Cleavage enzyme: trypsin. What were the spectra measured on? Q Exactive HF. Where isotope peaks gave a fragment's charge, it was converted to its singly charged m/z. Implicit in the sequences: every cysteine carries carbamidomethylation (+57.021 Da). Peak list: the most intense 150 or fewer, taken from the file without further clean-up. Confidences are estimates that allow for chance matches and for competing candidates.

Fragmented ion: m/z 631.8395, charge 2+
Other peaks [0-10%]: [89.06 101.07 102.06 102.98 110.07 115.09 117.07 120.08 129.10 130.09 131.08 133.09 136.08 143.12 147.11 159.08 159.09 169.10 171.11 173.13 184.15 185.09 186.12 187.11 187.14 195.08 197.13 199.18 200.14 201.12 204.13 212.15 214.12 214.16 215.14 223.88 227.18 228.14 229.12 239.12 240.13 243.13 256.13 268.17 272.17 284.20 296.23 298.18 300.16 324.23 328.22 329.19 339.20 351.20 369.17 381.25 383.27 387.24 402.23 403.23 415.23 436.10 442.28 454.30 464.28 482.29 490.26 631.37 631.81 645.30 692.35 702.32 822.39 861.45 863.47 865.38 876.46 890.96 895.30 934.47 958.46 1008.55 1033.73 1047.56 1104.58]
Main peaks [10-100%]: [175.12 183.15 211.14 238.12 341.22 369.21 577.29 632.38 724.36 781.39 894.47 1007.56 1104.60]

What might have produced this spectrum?
* ASPIIGFSSVER (confidence 99%)

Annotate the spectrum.
175.12 = y_1 +R; 403.23 = y_3 +VE; 490.26 = y_4 +S; 577.29 = y_5 +S; 724.36 = y_6 +F; 781.39 = y_7 +G; 894.47 = y_8 +I; 1007.56 = y_9 +I; 1104.60 = y_10 +P; 159.08 = b_2 +AS; 256.13 = b_3 +P; 369.21 = b_4 +I; 482.29 = b_5 +I; 876.46 = y_8-H2O; 238.12 = b_3-H2O; 351.20 = b_4-H2O; 464.28 = b_5-H2O; 131.08 = a_2; 228.14 = a_3; 341.22 = a_4; 454.30 = a_5; 143.12 = int(IG-CO); 169.10 = int(SV-H2O); 171.11 = int(IG); 183.15 = int(PI-CO); 185.09 = int(SP); 187.11 = int(SV); 199.18 = int(II-CO); 201.12 = int(VE-CO); 211.14 = int(PI); 227.18 = int(II); 229.12 = int(VE); 284.20 = int(IIG); 298.18 = int(SPI); 324.23 = int(PII); 381.25 = int(PIIG); 102.06 = imm E; 120.08 = imm F; 184.15 = int(PI-CO) isotope; 212.15 = int(PI) isotope; 239.12 = b_3-H2O isotope

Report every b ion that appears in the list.
b2, b3, b4 and b5.

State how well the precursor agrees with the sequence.
The expected m/z is 631.8406, making the error -1.7 ppm.

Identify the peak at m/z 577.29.
m/z 577.29 is labelled y_5, which refers to the last 5 residues (SSVER), charge 1+.